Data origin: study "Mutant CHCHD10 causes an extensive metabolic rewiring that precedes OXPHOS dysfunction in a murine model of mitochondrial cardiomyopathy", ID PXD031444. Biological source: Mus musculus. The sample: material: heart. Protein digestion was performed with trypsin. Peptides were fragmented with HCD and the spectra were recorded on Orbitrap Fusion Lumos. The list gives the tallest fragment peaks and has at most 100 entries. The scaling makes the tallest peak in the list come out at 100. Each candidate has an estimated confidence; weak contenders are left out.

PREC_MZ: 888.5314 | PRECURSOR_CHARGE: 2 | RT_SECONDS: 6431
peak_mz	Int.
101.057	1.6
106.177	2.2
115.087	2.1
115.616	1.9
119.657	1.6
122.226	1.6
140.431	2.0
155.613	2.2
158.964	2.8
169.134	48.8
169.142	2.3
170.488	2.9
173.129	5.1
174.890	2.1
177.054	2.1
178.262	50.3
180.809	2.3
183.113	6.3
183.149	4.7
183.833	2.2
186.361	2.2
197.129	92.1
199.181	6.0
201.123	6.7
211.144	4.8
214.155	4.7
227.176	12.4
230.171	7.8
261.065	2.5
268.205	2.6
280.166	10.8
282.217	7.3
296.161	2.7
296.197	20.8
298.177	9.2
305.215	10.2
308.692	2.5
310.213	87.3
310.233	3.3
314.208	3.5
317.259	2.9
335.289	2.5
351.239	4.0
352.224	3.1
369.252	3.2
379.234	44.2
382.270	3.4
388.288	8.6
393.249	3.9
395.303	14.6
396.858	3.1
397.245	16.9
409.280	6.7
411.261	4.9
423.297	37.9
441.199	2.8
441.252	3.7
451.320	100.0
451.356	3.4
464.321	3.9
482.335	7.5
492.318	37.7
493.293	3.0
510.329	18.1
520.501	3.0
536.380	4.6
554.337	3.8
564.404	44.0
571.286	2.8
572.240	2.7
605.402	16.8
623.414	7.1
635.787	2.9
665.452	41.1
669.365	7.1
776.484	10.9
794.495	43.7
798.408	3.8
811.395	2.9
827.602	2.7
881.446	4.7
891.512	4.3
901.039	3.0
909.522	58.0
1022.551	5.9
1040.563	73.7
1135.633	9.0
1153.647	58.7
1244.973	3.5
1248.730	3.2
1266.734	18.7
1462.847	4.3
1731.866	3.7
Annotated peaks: 169.134 [internal-PV-CO] | 173.129 [a2] | 183.113 [b2-H2O] | 183.149 [internal-LP-CO] | 197.129 [internal-PV] | 199.181 [internal-IL-CO] | 201.123 [b2] | 211.144 [internal-LP] | 227.176 [internal-IL] | 280.166 [internal-SLP-H2O] | 296.197 [b3-H2O] | 298.177 [internal-SLP] | 305.215 [cleaved tag] | 310.213 [internal-LPV] | 314.208 [b3] | 393.249 [b4-H2O] | 397.245 [internal-SLPV] | 411.261 [b4] | 423.297 [internal-LPVI] | 451.320 [y1] | 482.335 [a5] | 492.318 [b5-H2O] | 510.329 [b5] | 554.337 [internal-PVILM] | 564.404 [y2] | 605.402 [b6-H2O] | 623.414 [b6] | 665.452 [y3] | 669.365 [internal-PVILMD] | 776.484 [y4-H2O] | 794.495 [y4] | 891.512 [y5-H2O] | 909.522 [y5] | 1022.551 [y6-H2O] | 1040.563 [y6] | 1135.633 [y7-H2O] | 1153.647 [y7] | 1248.730 [y8-H2O] | 1266.734 [y8] | 1462.847 [y10]
Possible peptides:
1) ISLPVILMDETLK(tmtpro) (0.99)
Mods: a TMTpro tag on K13
Chemical formula: C75[13C]7H143N15[15N]2O23S
Precursor error: +2.4 ppm
Share of listed intensity explained: 78%
Protein match: Sarcoplasmic/endoplasmic reticulum calcium ATPase 2 (Atp2a2, O55143)
Organism: Mus musculus